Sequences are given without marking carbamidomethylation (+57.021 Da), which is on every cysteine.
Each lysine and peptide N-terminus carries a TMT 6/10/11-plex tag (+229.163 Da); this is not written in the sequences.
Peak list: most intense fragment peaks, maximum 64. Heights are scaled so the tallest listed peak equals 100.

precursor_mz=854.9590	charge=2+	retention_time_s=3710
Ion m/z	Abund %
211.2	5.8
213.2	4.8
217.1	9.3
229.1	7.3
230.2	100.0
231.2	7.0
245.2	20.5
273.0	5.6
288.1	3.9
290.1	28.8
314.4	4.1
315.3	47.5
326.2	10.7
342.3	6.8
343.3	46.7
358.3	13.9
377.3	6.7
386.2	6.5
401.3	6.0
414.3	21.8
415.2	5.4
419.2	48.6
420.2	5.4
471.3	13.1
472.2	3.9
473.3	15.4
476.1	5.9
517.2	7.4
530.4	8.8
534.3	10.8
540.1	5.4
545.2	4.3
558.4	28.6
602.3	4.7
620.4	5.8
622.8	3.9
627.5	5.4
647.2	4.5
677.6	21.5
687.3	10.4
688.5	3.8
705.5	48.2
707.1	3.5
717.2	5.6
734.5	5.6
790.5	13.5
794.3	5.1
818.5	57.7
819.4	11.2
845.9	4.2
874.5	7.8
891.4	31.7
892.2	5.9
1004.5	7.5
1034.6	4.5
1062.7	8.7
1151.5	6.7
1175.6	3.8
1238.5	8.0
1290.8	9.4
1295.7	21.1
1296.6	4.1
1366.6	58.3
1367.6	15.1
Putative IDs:
  IAGSFLPFLDEDR (99%)
Chemical formula: C76[13C]4H122N17[15N]O23
Mass error: -0.0 ppm
Explained intensity: 69%
Backbone bonds with an ion: 11 of 12
From protein: Deoxynucleoside triphosphate triphosphohydrolase SAMHD1 (Samhd1, Q60710)
Taxon: Mus musculus
Residues whose order the peaks leave open: D12-R13
Annotation:
290.1 y2
419.2 y3
534.3 y4
647.2 y5
794.3 y6
891.4 y7
1004.5 y8
1151.5 y9
1238.5 y10
1295.7 y11
1366.6 y12
343.3 b1
414.3 b2
471.3 b3
558.4 b4
705.5 b5
818.5 b6
1062.7 b8
1175.6 b9
1290.8 b10
401.3 y3-H2O
517.2 y4-NH3
874.5 y7-NH3
687.3 b5-H2O
315.3 a1
386.2 a2
530.4 a4
790.5 a6
1034.6 a8
845.9 prec-H2O^2+
415.2 b2 M+1
420.2 y3 M+1
472.2 b3 M+1
688.5 b5-H2O M+1
819.4 b6 M+1
892.2 y7 M+1
1296.6 y11 M+1
1367.6 y12 M+1

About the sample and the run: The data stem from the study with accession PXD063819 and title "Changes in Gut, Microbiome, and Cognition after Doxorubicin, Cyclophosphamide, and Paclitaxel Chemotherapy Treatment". This sample is of Mus musculus origin. Enzymatic digestion was performed using trypsin. What were the spectra measured on? Orbitrap Eclipse. Expect fragment mass errors of up to 0.5 m/z.